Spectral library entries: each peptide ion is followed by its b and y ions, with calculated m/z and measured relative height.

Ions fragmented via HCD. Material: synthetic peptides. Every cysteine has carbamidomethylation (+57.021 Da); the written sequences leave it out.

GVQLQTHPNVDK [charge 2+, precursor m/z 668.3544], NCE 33
(147.113) 132 (y1)
(157.097) 278 (b2)
(262.140) 187 (y2)
(285.156) 660 (b3)
(361.208) 73 (y3)
(398.240) 105 (b4)
(405.709) 10 (y7(2+))
(469.738) 14 (y8(2+))
(475.251) 82 (y4)
(526.280) 59 (y9(2+))
(572.304) 1000 (y5)
(590.309) 109 (y10(2+))
(627.346) 29 (b6)
(639.844) 13 (y11(2+))
(709.363) 194 (y6)
(764.405) 106 (b7)
(810.410) 349 (y7)
(861.458) 5 (b8)
(938.469) 296 (y8)
(975.501) 32 (b9)
(1051.553) 458 (y9)
(1074.569) 48 (b10)
(1179.612) 106 (y10)
(1189.596) 67 (b11)

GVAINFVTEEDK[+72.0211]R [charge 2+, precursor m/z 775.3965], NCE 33
(157.097) 454 (b2)
(175.119) 258 (y1)
(228.134) 1000 (b3)
(341.218) 56 (b4)
(375.235) 833 (y2)
(455.261) 23 (b5)
(490.262) 101 (y3)
(602.330) 28 (b6)
(619.305) 157 (y4)
(748.347) 179 (y5)
(849.395) 994 (y6)
(948.463) 756 (y7)
(1095.532) 543 (y8)
(1175.558) 29 (b11)
(1209.575) 958 (y9)
(1322.659) 116 (y10)
(1393.696) 63 (y11)

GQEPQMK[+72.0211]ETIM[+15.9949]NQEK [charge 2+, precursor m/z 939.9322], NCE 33
(147.113) 224 (y1)
(186.087) 1000 (b2)
(315.130) 343 (b3)
(518.257) 376 (y4)
(540.241) 135 (b5)
(665.292) 642 (y5)
(670.315) 168 (y10(2+))
(778.376) 216 (y6)
(782.871) 965 (y12(2+))
(879.424) 578 (y7)
(1008.467) 648 (y8)
(1208.583) 598 (y9)
(1339.623) 365 (y10)
(1564.734) 319 (y12)

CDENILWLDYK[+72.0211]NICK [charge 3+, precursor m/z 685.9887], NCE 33
(147.113) 1000 (y1)
(506.742) 627 (y7(2+))

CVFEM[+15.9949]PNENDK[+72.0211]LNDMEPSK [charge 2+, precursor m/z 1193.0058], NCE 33
(147.113) 187 (y1)
(234.145) 153 (y2)
(331.198) 1000 (y3)
(460.240) 75 (y4)
(591.281) 127 (y5)
(820.351) 255 (y7)
(933.435) 111 (y8)
(1702.759) 135 (y14)

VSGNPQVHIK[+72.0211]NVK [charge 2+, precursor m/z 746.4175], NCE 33
(147.113) 284 (y1)
(187.108) 142 (b2)
(246.181) 50 (y2)
(358.172) 145 (b4)
(360.224) 89 (y3)
(560.340) 292 (y4)
(567.835) 1000 (y9(2+))
(624.857) 78 (y10(2+))
(653.367) 55 (y11(2+))
(673.424) 192 (y5)
(682.352) 83 (b7)
(696.883) 153 (y12(2+))
(810.483) 573 (y6)
(819.411) 91 (b8)
(909.552) 272 (y7)
(1037.610) 100 (y8)
(1132.611) 62 (b10)
(1134.663) 570 (y9)
(1305.727) 75 (y11)

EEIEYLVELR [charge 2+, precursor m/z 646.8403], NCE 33
(175.119) 1000 (y1)
(259.092) 430 (b2)
(288.203) 439 (y2)
(372.177) 67 (b3)
(417.246) 243 (y3)
(516.314) 343 (y4)
(629.398) 456 (y5)
(792.461) 762 (y6)
(921.504) 721 (y7)
(1034.588) 293 (y8)

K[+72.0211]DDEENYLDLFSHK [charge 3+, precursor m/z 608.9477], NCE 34
(147.113) 134 (y1)
(284.172) 330 (y2)
(316.150) 176 (b2)
(316.182) 34 (y5(2+))
(345.135) 17 (b5(2+))
(371.204) 340 (y3)
(373.695) 23 (y6(2+))
(402.156) 13 (b6(2+))
(430.237) 42 (y7(2+))
(431.177) 228 (b3)
(483.688) 9 (b7(2+))
(511.769) 18 (y8(2+))
(518.272) 355 (y4)
(560.220) 295 (b4)
(631.356) 348 (y5)
(689.262) 230 (b5)
(746.383) 1000 (y6)
(803.305) 494 (b6)
(812.860) 7 (y13(2+))
(859.467) 472 (y7)
(966.369) 186 (b7)
(1022.531) 104 (y8)
(1136.573) 57 (y9)
(1194.480) 16 (b9)
(1265.616) 20 (y10)

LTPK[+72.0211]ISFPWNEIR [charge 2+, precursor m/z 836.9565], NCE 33
(175.119) 218 (y1)
(215.139) 101 (b2)
(288.203) 118 (y2)
(417.246) 20 (y3)
(512.308) 38 (b4)
(531.289) 21 (y4)
(717.368) 32 (y5)
(729.891) 348 (y11(2+))
(780.414) 34 (y12(2+))
(814.421) 730 (y6)
(961.489) 259 (y7)
(1048.521) 1000 (y8)
(1161.605) 826 (y9)
(1361.721) 123 (y10)
(1458.774) 239 (y11)

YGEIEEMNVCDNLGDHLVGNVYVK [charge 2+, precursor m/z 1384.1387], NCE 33
(147.113) 328 (y1)
(221.092) 401 (b2)
(246.181) 276 (y2)
(350.135) 968 (b3)
(409.245) 675 (y3)
(508.313) 252 (y4)
(622.356) 161 (y5)
(679.377) 1000 (y6)
(778.446) 552 (y7)
(891.530) 290 (y8)
(1028.589) 612 (y9)
(1143.616) 97 (y10)
(1200.637) 492 (y11)
(1313.721) 177 (y12)
(1427.764) 382 (y13)
(1542.791) 197 (y14)
(1702.822) 357 (y15)
(1915.933) 86 (y17)

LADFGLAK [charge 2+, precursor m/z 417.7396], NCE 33
(147.113) 581 (y1)
(185.128) 498 (b2)
(218.150) 1000 (y2)
(300.155) 145 (b3)
(331.234) 322 (y3)
(388.255) 460 (y4)
(504.245) 333 (b5)
(535.324) 940 (y5)
(650.351) 932 (y6)
(721.388) 963 (y7)

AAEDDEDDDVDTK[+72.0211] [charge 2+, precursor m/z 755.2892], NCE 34
(143.081) 1000 (b2)
(272.124) 216 (b3)
(1008.400) 520 (y8)
(1123.427) 428 (y9)
(1238.454) 742 (y10)
(1367.497) 206 (y11)

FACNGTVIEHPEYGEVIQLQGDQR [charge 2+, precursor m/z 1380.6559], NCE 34
(175.119) 113 (y1)
(219.113) 32 (b2)
(303.178) 1000 (y2)
(379.143) 68 (b3)
(418.204) 31 (y3)
(475.226) 111 (y4)
(493.186) 22 (b4)
(550.208) 24 (b5)
(603.284) 108 (y5)
(651.255) 47 (b6)
(716.369) 112 (y6)
(750.324) 53 (b7)
(816.405) 36 (y14(2+))
(844.427) 161 (y7)
(863.408) 19 (b8)
(884.934) 32 (y15(2+))
(957.511) 140 (y8)
(992.451) 42 (b9)
(1056.580) 118 (y9)
(1079.517) 19 (b19(2+))
(1129.510) 218 (b10)
(1185.622) 34 (y10)
(1242.644) 171 (y11)
(1271.603) 22 (y22(2+))
(1355.605) 27 (b12)
(1405.707) 163 (y12)
(1518.668) 24 (b13)
(1534.750) 87 (y13)
(1631.802) 973 (y14)
(1768.861) 171 (y15)
(1897.904) 123 (y16)
(1916.885) 27 (b17)